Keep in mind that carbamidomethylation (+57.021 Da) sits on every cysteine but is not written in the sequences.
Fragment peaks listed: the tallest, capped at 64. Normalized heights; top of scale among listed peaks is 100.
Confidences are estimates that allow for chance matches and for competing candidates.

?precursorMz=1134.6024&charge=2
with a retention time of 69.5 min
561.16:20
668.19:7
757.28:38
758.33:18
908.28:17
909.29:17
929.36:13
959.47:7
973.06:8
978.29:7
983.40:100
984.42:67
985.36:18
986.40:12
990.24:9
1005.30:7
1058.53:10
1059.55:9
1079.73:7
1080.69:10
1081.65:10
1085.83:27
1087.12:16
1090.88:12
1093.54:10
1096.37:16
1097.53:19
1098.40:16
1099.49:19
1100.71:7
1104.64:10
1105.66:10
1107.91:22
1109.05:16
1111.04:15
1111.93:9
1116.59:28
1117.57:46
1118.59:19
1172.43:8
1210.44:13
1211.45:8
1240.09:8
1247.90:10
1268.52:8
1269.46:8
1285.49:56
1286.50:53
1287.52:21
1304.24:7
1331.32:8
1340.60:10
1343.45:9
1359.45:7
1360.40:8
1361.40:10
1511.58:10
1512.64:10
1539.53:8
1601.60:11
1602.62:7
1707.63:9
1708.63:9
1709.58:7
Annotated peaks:
ion	m/z
y9	983.40
y9+i	984.42
b11	1285.49
b11+i	1286.50
y7	757.28
y5	561.16
y7+i	758.33
y10	1096.37
b8	929.36
y11	1210.44
b13	1511.58
b13+i	1512.64
b9	1058.53
b15+i	1708.63
b15	1707.63
y11+i	1211.45
b10	1172.43
b11-NH3	1268.52
b11-NH3+i	1269.46
Match: IQVVERGFENLPEPVDVTAR
Confidence: 85%
Lower-ranked matches: none
Formula: C100H162N28O32; Calculated monoisotopic mass: 2267.1910 Da; Share of listed intensity explained: 45%; Bonds covered: 6 of 19; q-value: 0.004; Measured neutral mass: 2267.190 Da; Specificity: one end was not made by the enzyme

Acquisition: Enzyme: trypsin. The experiment used CID for fragmentation. Fragment tolerance: 0.5 m/z.